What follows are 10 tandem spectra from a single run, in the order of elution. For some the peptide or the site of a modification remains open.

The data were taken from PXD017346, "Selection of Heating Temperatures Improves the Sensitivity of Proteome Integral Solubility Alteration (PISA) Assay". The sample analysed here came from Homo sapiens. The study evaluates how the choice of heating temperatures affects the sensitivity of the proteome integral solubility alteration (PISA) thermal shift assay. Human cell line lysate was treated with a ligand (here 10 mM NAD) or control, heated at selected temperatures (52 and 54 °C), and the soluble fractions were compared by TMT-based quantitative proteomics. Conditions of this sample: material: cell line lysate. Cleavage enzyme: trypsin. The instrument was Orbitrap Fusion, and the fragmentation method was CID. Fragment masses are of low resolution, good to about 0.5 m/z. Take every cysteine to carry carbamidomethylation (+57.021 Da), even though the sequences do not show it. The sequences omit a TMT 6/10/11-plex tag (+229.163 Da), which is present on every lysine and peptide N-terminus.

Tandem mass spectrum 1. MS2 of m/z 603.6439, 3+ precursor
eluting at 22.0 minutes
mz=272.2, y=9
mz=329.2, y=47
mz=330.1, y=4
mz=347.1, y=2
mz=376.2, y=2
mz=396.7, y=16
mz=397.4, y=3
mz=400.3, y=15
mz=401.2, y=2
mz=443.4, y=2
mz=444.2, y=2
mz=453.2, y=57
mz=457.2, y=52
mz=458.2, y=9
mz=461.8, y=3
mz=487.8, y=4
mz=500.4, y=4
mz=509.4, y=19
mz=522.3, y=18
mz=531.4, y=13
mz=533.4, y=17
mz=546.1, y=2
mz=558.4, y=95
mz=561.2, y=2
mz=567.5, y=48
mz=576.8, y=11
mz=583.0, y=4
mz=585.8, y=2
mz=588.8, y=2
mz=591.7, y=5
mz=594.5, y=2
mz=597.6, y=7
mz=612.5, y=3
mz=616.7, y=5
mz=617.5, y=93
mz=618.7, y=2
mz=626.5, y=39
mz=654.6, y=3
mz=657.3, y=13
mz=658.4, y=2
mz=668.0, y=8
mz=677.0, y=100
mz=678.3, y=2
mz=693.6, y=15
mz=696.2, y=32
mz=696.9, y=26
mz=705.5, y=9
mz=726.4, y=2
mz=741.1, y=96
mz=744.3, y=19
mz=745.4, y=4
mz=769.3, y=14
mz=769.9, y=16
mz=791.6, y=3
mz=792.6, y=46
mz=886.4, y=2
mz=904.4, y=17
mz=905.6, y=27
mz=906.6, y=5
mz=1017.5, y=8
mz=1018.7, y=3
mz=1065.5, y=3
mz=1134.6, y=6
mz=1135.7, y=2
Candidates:
* SDNFVICSVTGAGPR, probability 0.99
Modified residues: only the fixed ones; Share of listed intensity explained: 83%; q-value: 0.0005; Taxon: Homo sapiens; Measured neutral mass: 1807.910 Da; Stretches of unproven order: S1-F4, P14-R15
Assigned peaks: 272.2: y2; 329.2: y3; 396.7: b5^2; 400.3: y4; 401.2: y4 iso1; 453.2: y9^2; 457.2: y5; 458.2: y5 iso1; 509.4: y10^2; 533.4: b7^2; 558.4: y6; 576.8: b8^2; 617.5: b9-18^2; 626.5: b9^2; 657.3: y7; 658.4: y7 iso1; 668.0: b10-18^2; 677.0: b10^2; 693.6: b4; 696.2: b11-18^2; 705.5: b11^2; 726.4: y8-18; 741.1: b12^2; 744.3: y8; 745.4: y8 iso1; 769.3: b13^2; 792.6: b5; 886.4: y9-18; 904.4: y9; 905.6: b6; 906.6: b6 iso1; 1017.5: y10; 1018.7: y10 iso1; 1065.5: b7; 1134.6: b8-18; 1135.7: b8-18 iso1

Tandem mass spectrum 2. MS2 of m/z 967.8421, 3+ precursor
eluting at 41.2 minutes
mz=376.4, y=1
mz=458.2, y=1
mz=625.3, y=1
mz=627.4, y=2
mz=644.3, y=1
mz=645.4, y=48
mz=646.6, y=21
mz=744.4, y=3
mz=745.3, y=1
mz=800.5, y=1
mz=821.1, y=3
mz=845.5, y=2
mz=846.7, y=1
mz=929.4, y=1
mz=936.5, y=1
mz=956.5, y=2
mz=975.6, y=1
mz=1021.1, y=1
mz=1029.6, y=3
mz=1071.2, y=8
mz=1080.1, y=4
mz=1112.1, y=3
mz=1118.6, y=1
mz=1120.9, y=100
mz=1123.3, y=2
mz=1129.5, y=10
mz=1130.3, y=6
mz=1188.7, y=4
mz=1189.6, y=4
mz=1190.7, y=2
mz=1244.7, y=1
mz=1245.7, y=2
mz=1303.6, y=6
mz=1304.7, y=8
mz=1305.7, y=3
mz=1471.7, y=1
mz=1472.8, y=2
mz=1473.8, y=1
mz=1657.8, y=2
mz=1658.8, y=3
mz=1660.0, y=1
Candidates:
* LDPTCLGMADPASVGNVETVPATK, probability 0.90
Modified residues: only the fixed ones; Share of listed intensity explained: 38%; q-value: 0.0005; Taxon: Homo sapiens; Measured neutral mass: 2900.504 Da; Stretches of unproven order: L1-A9, P11-A12, S13-V14, G15-E18, P21-K24
Assigned peaks: 645.4: y4; 646.6: y4 iso1; 744.4: y5; 745.3: y5 iso1; 845.5: y6; 846.7: y6 iso1; 956.5: y7-18; 1129.5: b20^2; 1188.7: b9; 1244.7: y10; 1303.6: b10; 1471.7: b12; 1657.8: b14

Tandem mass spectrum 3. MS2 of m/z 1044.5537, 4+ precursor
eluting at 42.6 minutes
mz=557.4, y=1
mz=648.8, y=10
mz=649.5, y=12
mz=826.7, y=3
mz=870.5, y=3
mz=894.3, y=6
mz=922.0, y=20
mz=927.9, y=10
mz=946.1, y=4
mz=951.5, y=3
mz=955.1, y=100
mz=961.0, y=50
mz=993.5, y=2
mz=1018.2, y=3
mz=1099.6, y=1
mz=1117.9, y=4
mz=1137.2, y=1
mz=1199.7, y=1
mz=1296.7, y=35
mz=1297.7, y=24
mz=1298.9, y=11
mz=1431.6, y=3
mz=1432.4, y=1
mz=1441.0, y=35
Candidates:
* APVECPSLGPVPHRPPFEPGSAVATVPPYLGPDTPALR, probability 0.60
Measured neutral mass: 4174.186 Da
Assigned peaks: 557.4: y5; 648.8: y12^2; 826.7: y8; 870.5: b23^3; 927.9: b25^3; 1199.7: y11; 1296.7: y12; 1297.7: y12 iso1; 1431.6: b26-18^2

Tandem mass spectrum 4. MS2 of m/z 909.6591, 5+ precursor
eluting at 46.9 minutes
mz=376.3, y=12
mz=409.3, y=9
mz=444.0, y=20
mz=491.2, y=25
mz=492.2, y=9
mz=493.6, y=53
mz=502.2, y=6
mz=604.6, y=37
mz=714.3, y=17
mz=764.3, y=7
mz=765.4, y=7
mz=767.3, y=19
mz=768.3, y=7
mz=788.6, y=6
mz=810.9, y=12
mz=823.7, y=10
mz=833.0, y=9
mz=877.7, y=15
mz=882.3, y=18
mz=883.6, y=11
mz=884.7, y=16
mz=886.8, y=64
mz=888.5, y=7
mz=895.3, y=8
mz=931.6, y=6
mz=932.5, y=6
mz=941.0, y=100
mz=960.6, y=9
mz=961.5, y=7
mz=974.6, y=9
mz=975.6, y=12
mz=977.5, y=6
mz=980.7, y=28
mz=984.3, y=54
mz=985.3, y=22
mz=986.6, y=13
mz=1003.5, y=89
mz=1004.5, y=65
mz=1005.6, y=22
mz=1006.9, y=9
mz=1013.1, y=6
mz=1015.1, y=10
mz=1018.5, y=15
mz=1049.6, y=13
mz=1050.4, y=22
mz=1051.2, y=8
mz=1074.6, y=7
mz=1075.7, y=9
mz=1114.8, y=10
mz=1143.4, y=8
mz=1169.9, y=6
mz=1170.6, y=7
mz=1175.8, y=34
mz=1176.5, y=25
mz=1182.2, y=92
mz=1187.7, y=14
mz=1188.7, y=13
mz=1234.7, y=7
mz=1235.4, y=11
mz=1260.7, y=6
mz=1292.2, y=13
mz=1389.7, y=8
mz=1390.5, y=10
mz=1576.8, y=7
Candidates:
* TPQNFSVPSPGPLNTPVNPSSVMSPAGSSQAEEQQYLDK, probability 0.90
Modified residues: only the fixed ones; Share of listed intensity explained: 33%; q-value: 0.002; Taxon: Homo sapiens; Measured neutral mass: 4543.259 Da; Stretches of unproven order: T1-F5, S6-V7, P8-S9, P10-T15, P16-N18, P19-V22, S24-Q34
Assigned peaks: 376.3: y1; 409.3: b5^2; 491.2: y2; 492.2: y2 iso1; 604.6: y3; 767.3: y4; 768.3: y4 iso1; 895.3: y5; 984.3: y16^2; 986.6: b7-17; 1003.5: b7; 1004.5: b7 iso1; 1049.6: y17^2; 1170.6: b9-17; 1187.7: b9; 1188.7: b9 iso1; 1234.7: y21^2; 1389.7: y24^2

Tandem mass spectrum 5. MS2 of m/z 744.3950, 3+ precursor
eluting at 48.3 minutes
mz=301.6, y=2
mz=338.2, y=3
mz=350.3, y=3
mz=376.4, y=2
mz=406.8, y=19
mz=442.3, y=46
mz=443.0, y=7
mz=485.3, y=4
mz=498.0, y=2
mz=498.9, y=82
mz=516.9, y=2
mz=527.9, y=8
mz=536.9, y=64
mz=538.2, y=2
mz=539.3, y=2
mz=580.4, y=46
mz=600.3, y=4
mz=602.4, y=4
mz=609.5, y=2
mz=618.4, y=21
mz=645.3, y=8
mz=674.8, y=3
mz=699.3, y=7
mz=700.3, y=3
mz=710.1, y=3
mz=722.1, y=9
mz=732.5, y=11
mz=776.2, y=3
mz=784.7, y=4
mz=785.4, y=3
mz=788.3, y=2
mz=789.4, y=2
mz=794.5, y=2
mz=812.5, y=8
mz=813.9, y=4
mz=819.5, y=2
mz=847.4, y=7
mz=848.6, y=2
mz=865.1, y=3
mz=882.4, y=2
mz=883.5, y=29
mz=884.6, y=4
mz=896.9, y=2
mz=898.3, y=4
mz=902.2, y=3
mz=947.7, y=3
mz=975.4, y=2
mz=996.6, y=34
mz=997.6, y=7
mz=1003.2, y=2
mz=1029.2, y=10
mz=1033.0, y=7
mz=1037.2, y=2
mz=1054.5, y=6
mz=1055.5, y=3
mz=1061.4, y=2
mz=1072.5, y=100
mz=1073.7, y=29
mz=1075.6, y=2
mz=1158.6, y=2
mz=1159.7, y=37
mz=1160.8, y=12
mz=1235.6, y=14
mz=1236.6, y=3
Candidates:
* EQLVLALYPQTTCFYR, probability 0.99
Modified residues: only the fixed ones; Share of listed intensity explained: 85%; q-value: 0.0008; Taxon: Homo sapiens; Measured neutral mass: 2230.163 Da; Stretches of unproven order: E1-L3
Assigned peaks: 338.2: y2; 406.8: b5^2; 442.3: b6^2; 485.3: y3; 498.9: b7^2; 527.9: y8-18^2; 536.9: y8^2; 580.4: b8^2; 600.3: b3; 618.4: y9^2; 645.3: y4; 674.8: y10^2; 699.3: b4; 700.3: b4 iso1; 812.5: b5; 847.4: y6; 848.6: y6 iso1; 883.5: b6; 884.6: b6 iso1; 947.7: b14^2; 975.4: y7; 996.6: b7; 997.6: b7 iso1; 1029.2: b15^2; 1054.5: y8-18; 1072.5: y8; 1073.7: y8 iso1; 1159.7: b8; 1160.8: b8 iso1; 1235.6: y9; 1236.6: y9 iso1

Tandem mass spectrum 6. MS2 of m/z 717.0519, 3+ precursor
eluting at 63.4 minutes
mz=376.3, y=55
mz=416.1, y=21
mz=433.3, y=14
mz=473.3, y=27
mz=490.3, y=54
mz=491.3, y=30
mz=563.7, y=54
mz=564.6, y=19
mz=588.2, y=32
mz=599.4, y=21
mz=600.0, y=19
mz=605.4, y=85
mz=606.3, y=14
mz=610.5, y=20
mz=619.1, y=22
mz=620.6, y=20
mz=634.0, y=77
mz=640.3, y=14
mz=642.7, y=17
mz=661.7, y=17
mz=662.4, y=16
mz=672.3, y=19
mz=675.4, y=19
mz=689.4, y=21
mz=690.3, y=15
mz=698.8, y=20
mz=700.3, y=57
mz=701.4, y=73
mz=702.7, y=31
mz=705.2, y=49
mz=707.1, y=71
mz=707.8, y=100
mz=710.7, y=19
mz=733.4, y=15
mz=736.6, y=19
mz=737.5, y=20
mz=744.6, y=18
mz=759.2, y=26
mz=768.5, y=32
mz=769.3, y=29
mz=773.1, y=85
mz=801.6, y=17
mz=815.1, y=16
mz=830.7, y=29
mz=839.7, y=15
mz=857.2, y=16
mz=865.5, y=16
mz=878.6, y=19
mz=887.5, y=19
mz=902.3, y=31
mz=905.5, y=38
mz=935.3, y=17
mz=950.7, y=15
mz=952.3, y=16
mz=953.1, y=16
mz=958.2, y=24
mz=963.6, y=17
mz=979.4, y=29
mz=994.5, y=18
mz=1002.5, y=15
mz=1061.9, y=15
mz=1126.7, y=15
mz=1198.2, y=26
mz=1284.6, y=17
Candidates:
* FLETQMFASFIDNK, probability 0.99
Modified residues: only the fixed ones; Share of listed intensity explained: 36%; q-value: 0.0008; Taxon: Homo sapiens; Measured neutral mass: 2148.134 Da; Stretches of unproven order: F1-M6, F10-I11, D12-N13
Assigned peaks: 376.3: y1; 433.3: y5^2; 473.3: y2-17 or b2-17; 490.3: y2 or b2; 563.7: b7^2; 599.4: b8^2; 605.4: y3; 606.3: y3 iso1; 634.0: b9-18^2; 701.4: y4-17; 773.1: b11^2; 830.7: y12^2 or b12^2; 865.5: y5; 979.4: b6; 1126.7: b7; 1284.6: b9

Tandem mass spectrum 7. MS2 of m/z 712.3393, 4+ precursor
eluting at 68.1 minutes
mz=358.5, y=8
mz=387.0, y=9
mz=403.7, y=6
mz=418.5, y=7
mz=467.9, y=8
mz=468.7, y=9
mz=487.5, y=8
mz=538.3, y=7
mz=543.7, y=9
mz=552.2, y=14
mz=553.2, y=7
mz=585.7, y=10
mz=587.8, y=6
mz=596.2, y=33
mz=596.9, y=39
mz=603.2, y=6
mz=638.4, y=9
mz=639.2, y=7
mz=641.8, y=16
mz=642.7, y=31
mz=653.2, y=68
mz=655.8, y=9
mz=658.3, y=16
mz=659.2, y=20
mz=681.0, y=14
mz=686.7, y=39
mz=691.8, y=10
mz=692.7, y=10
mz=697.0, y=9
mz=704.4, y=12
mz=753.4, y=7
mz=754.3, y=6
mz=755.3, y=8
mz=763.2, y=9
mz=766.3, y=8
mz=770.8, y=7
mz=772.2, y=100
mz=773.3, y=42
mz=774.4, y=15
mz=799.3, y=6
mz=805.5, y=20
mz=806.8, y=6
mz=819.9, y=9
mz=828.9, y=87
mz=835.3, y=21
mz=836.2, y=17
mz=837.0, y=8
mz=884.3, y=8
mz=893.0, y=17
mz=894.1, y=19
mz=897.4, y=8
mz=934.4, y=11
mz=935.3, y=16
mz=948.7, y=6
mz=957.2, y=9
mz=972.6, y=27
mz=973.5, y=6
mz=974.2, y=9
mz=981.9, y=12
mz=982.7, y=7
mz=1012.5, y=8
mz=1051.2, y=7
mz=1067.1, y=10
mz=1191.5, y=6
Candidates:
* LSEVFEQEIDPVMQSLGYCCGR, probability 0.90
Modified residues: only the fixed ones; Share of listed intensity explained: 28%; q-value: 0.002; Taxon: Homo sapiens; Measured neutral mass: 2845.328 Da; Stretches of unproven order: L1-V4, I9-S15, G17-Y18, C19-R22
Assigned peaks: 552.2: y4; 553.2: y4 iso1; 658.3: b4; 772.2: y6; 773.3: y6 iso1; 805.5: b5; 893.0: y15^2; 934.4: b6; 957.2: y16^2; 972.6: b15-18^2 or y8; 981.9: b15^2; 1012.5: y17-18^2; 1191.5: b8

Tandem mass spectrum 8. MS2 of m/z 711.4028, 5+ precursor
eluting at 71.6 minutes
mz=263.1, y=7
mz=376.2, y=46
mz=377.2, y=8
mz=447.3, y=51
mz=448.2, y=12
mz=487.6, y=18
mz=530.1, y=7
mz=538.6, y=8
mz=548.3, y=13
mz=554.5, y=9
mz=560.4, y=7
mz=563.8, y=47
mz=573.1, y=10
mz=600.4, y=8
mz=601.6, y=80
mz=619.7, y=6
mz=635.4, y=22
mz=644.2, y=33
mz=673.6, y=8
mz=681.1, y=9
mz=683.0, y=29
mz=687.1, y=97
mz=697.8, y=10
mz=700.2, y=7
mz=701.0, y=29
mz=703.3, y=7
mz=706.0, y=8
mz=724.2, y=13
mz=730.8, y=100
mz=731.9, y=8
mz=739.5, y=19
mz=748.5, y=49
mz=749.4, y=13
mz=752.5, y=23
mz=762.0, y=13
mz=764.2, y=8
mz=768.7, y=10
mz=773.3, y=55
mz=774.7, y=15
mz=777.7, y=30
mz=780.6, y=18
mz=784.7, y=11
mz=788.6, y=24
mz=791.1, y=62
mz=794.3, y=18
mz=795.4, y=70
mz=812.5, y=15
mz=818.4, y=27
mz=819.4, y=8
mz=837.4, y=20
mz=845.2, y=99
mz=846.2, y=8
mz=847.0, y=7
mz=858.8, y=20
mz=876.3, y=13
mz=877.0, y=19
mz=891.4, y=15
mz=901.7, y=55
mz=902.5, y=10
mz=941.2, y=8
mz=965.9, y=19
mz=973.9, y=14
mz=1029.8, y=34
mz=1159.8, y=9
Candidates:
* LLSTEPHEEVPNILQQPLALGYFVSTAK, probability 0.99
Modified residues: only the fixed ones; Share of listed intensity explained: 35%; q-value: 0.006; Taxon: Homo sapiens; Measured neutral mass: 3551.978 Da; Stretches of unproven order: L1-E5, P6-V10, P11-N12, P17-V24
Assigned peaks: 376.2: y1; 377.2: y1 iso1; 447.3: y2; 448.2: y2 iso1; 548.3: y3; 635.4: y4; 683.0: b10^2; 748.5: y12^2; 773.3: b5; 788.6: b12^2; 812.5: y13^2; 845.2: b13^2; 876.3: y14^2; 901.7: b14^2; 965.9: b15^2; 1029.8: b16^2

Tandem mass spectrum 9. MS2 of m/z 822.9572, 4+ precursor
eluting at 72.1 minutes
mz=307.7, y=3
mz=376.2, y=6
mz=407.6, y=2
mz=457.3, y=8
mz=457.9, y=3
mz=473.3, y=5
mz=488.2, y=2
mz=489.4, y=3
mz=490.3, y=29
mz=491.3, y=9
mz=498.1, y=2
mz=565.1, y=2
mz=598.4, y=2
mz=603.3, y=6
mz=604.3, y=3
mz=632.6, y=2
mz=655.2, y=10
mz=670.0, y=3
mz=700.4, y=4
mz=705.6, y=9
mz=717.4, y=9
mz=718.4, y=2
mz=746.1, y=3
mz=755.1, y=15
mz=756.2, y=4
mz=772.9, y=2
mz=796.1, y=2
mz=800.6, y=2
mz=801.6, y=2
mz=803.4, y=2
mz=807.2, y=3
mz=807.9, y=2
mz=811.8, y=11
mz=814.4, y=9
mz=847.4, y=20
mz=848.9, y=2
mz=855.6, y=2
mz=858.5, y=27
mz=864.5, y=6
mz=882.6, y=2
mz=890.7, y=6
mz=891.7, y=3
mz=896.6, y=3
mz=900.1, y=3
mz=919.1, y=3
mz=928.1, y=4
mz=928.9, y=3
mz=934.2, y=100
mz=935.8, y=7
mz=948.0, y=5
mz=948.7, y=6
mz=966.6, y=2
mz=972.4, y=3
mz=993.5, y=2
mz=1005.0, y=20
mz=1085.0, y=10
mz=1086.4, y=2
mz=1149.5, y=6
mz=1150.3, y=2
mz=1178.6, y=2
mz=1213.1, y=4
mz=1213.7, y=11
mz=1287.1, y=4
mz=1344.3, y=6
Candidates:
* RLDSIVGPQLTVLASDICEQFNINK, probability 0.99
Modified residues: only the fixed ones; Share of listed intensity explained: 46%; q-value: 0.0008; Taxon: Homo sapiens; Measured neutral mass: 3287.800 Da; Stretches of unproven order: R1-D3, S4-I5, G7-Q9, A14-D16, E19-Q20
Assigned peaks: 307.7: b3^2; 376.2: y1; 457.3: b6^2; 473.3: y2-17; 490.3: y2; 491.3: y2 iso1; 598.4: b9^2; 603.3: y3; 604.3: y3 iso1; 655.2: b10^2; 700.4: y4-17; 705.6: b11^2; 717.4: y4; 718.4: y4 iso1; 755.1: b12^2; 811.8: b13^2; 814.4: b5; 847.4: y5-17 or b14^2; 864.5: y5; 948.0: b16^2; 1005.0: b17^2; 1085.0: b18^2; 1178.6: b9-17; 1213.1: b20^2

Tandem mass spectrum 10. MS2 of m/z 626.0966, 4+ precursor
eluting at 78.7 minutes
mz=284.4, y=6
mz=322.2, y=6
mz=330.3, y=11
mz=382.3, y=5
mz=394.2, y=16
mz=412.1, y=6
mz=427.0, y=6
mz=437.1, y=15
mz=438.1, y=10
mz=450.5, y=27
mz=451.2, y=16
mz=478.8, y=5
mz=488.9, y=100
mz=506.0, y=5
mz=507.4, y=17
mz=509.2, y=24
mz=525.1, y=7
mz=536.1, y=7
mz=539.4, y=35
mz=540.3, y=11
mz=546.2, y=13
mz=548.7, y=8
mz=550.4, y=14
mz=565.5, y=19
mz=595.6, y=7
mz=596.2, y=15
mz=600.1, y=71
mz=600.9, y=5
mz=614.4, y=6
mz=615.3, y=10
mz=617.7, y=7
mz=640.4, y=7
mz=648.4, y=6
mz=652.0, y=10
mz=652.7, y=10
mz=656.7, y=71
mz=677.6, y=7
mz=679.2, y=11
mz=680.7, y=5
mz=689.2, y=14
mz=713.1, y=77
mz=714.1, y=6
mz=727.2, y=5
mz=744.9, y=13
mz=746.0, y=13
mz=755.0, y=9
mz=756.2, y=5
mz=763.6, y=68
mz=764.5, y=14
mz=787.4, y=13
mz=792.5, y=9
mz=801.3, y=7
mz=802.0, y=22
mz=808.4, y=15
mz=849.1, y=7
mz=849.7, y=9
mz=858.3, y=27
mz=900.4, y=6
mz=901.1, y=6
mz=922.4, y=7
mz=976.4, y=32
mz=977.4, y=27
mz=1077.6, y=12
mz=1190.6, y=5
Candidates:
* VGCLQLINALITPAEELDFR, probability 0.99
Modified residues: only the fixed ones; Share of listed intensity explained: 64%; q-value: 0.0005; Taxon: Homo sapiens; Measured neutral mass: 2500.357 Da; Stretches of unproven order: V1-C3, N8-A9, P13-A14, F19-R20
Assigned peaks: 322.2: y2; 330.3: b4^2; 437.1: y3; 488.9: y8^2; 507.4: b7^2; 539.4: y9^2; 546.2: b3; 550.4: y4; 596.2: y10^2; 600.1: b9^2; 652.7: y11^2; 656.7: b10^2; 679.2: y5; 713.1: b11^2; 744.9: y13^2; 763.6: b12^2; 787.4: b5; 792.5: y14-18^2; 801.3: y14^2; 808.4: y6; 849.1: y15-18^2; 858.3: y15^2; 900.4: b6; 976.4: y8; 1077.6: y9; 1190.6: y10